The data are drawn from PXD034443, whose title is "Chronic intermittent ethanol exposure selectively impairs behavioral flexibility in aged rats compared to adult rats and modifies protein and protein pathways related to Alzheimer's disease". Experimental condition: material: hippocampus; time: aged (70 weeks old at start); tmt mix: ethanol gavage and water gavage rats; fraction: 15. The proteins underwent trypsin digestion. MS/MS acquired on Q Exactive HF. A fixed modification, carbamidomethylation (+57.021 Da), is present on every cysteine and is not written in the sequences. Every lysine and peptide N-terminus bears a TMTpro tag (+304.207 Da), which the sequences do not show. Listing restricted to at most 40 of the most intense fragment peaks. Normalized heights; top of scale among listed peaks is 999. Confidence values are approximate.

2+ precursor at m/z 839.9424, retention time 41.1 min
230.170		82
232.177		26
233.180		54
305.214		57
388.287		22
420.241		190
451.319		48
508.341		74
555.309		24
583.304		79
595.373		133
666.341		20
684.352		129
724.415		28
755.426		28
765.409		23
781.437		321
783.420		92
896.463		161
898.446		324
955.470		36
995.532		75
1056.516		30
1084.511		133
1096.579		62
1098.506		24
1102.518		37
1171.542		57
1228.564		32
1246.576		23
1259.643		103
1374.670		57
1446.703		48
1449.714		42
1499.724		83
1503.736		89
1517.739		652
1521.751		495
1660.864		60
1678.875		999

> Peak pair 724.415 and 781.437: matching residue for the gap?
Subtraction gives 57.022, which matches the residue mass of glycine (G) (57.021).

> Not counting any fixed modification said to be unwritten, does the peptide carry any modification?
No, none.

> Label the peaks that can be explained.
  451.319 y1
  508.341 y2
  595.373 y3
  724.415 y4
  781.437 y5
  896.463 y6
  995.532 y7
  1096.579 y8
  1259.643 y9
  420.241 b1
  583.304 b2
  684.352 b3
  783.420 b4
  898.446 b5
  955.470 b6
  1084.511 b7
  1171.542 b8
  1228.564 b9
  666.341 b3-18
  765.409 b4-18
  555.309 a2
  755.426 a4
  1056.516 a7
  1678.875 prec
  305.214 tag ion

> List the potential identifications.
DYTVDGESGK (near certain, 99%)